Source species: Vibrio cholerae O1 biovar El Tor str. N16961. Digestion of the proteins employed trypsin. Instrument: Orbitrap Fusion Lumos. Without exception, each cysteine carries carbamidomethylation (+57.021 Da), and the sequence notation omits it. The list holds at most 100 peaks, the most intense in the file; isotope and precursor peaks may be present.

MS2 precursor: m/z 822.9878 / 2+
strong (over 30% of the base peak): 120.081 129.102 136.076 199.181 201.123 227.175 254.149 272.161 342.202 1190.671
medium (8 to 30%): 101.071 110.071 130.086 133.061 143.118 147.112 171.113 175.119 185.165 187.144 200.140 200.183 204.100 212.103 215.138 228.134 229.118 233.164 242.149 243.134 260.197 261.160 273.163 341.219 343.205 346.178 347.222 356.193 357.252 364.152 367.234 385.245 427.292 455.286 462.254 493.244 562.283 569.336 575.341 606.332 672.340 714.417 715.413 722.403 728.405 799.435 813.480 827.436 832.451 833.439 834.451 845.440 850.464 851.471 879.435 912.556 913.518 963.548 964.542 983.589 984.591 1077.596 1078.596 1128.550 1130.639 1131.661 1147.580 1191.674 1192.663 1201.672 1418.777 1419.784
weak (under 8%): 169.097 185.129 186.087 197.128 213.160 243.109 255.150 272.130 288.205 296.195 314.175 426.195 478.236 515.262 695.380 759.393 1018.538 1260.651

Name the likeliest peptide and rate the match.
IIDILNIQFIDTVK
Confidence: 0.90

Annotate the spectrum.
101.071 [imm. Q], 120.081 [imm. F], 129.102 [y1-H2O], 130.086 [y1-NH3], 147.112 [y1], 199.181 [a2], 200.183 [a2 13C], 227.175 [b2], 341.219 [int. ILN], 342.202 [b3], 343.205 [b3 13C], 347.222 [y3], 356.193 [int. NIQ], 427.292 [a4], 455.286 [b4], 462.254 [y4], 575.341 [y5], 722.403 [y6], 832.451 [y7-H2O], 833.439 [y7-NH3], 850.464 [y7], 851.471 [y7 13C], 963.548 [y8], 1077.596 [y9], 1078.596 [y9 13C], 1190.671 [y10], 1191.674 [y10 13C], 1418.777 [y12], 1419.784 [y12 13C]

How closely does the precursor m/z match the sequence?
The deviation from the calculated m/z of 822.9822 is +6.8 ppm.

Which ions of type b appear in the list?
b2, b3 and b4.

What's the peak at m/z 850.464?
The peak at m/z 850.464 is y7: the last 7 residues (QFIDTVK), charge 1+.

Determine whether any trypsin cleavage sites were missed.
The peptide contains none.